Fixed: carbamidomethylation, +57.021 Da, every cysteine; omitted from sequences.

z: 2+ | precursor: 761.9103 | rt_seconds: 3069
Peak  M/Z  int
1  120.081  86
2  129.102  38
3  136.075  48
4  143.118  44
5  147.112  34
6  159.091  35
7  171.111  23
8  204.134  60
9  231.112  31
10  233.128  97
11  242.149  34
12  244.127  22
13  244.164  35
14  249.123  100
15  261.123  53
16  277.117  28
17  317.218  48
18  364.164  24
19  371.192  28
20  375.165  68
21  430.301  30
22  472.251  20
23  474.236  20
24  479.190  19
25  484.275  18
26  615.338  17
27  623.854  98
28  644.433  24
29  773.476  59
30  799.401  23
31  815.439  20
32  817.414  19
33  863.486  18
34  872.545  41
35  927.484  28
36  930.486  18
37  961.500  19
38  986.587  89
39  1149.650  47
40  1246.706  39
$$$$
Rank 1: EFPYNVETIILGK, 0.99
Modified residues: none; Monoisotopic mass: 1521.8079 Da; Error: -1.2 ppm; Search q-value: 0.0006; Observed mass: 1521.806 Da
Assignments: [(120.081, "immonium F"), (129.102, "y1-H2O"), (136.075, "immonium Y"), (143.118, "int(LG-CO)"), (147.112, "y1"), (171.111, "int(LG)"), (204.134, "y2"), (233.128, "int(PY-CO)"), (249.123, "a2"), (261.123, "int(PY)"), (277.117, "b2"), (317.218, "y3"), (375.165, "int(PYN)"), (430.301, "y4"), (474.236, "int(PYNV)"), (615.338, "y11-NH3²⁺"), (623.854, "y11²⁺"), (644.433, "y6"), (773.476, "y7"), (872.545, "y8"), (986.587, "y9"), (1149.650, "y10"), (1246.706, "y11")]

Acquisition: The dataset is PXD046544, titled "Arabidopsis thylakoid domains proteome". The sample originates from Arabidopsis thaliana. Sample conditions: strain: Col-0; genotype: wild type; material: thylakoid stroma lamellae fraction. Digest: trypsin. Precursors were fragmented using HCD; instrument: Q Exactive.